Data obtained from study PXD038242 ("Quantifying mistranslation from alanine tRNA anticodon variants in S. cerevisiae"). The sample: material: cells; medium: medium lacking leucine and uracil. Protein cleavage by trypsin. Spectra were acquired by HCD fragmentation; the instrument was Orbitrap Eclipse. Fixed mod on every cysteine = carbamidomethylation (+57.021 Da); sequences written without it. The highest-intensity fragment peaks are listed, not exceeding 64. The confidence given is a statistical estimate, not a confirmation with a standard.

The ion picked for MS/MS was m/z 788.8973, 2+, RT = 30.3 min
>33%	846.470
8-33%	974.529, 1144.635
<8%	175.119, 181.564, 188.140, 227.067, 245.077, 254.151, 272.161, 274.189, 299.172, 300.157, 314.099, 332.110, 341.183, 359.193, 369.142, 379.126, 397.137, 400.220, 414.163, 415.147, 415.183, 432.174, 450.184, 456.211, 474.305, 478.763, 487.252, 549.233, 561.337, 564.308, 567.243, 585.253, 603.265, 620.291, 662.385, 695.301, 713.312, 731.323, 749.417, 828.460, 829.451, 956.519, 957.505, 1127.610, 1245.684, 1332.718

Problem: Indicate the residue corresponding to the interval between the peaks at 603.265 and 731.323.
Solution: It works out to 128.058, which fits glutamine (Q) (residue mass 128.059).

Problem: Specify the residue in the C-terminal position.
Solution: That is arginine (R).

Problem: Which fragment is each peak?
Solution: 175.119 = y_1 +R, 274.189 = y_2 +V, 474.305 = y_4 +SL, 561.337 = y_5 +S, 662.385 = y_6 +T, 749.417 = y_7 +S, 846.470 = y_8 +P, 974.529 = y_9 +Q, 1144.635 = y_10 +K(+42.01), 1245.684 = y_11 +T, 1332.718 = y_12 +S, 245.077 = b_2 +ED, 332.110 = b_3 +S, 603.265 = b_5 +TK(+42.01), 731.323 = b_6 +Q, 828.460 = y_8-H2O, 829.451 = y_8-NH3, 956.519 = y_9-H2O, 957.505 = y_9-NH3, 478.763 = y_9-H2O^2, 1127.610 = y_10-NH3, 564.308 = y_10-NH3^2, 227.067 = b_2-H2O, 314.099 = b_3-H2O, 415.147 = b_4-H2O, 585.253 = b_5-H2O, 713.312 = b_6-H2O, 254.151 = int(TK(+42.01)-H2O), 272.161 = int(TK(+42.01)), 299.172 = int(K(+42.01)Q), 341.183 = int(STK(+42.01)-H2O), 359.193 = int(STK(+42.01)), 400.220 = int(TK(+42.01)Q), 487.252 = int(STK(+42.01)Q)

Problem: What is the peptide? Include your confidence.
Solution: EDSTK(+42.01)QPSTSSLVR
Assignment confidence: firm

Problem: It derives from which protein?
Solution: rRNA biogenesis protein RRP5 (RRP5, Q05022), residues 18 to 31.

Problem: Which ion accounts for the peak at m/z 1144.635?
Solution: For m/z 1144.635, the assignment is y_10: the last 10 residues (KQPSTSSLVR), charge 1+.

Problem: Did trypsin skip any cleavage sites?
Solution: It has none.